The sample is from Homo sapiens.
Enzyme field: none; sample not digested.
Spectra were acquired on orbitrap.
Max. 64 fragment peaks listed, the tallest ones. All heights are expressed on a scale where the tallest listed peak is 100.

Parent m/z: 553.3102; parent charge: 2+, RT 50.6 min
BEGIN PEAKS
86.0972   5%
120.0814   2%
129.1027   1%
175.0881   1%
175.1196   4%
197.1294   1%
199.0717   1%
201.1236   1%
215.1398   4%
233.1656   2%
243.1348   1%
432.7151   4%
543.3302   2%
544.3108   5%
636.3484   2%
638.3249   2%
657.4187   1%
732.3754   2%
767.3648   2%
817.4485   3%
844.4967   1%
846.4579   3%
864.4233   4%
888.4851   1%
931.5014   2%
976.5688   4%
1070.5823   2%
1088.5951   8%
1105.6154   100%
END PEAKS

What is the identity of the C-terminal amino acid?
R, arginine.

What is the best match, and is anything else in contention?
ELARSLFNR (0.99)

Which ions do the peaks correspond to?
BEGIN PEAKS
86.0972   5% imm. L/I
120.0814   2% imm. F
129.1027   1% none
175.0881   1% none
175.1196   4% y1
197.1294   1% none
199.0717   1% none
201.1236   1% none
215.1398   4% a2
233.1656   2% none
243.1348   1% b2
432.7151   4% none
543.3302   2% none
544.3108   5% precursor-H2O^2
636.3484   2% y5
638.3249   2% none
657.4187   1% none
732.3754   2% none
767.3648   2% none
817.4485   3% none
844.4967   1% none
846.4579   3% y7-NH3
864.4233   4% none
888.4851   1% none
931.5014   2% b8
976.5688   4% y8
1070.5823   2% none
1088.5951   8% none
1105.6154   100% precursor
END PEAKS

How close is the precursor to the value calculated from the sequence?
Taking 553.3093 as the calculated m/z, the error equals +1.7 ppm.

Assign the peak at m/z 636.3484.
The ion at m/z 636.3484 is y5, corresponding to the last 5 residues (SLFNR), charge 1+.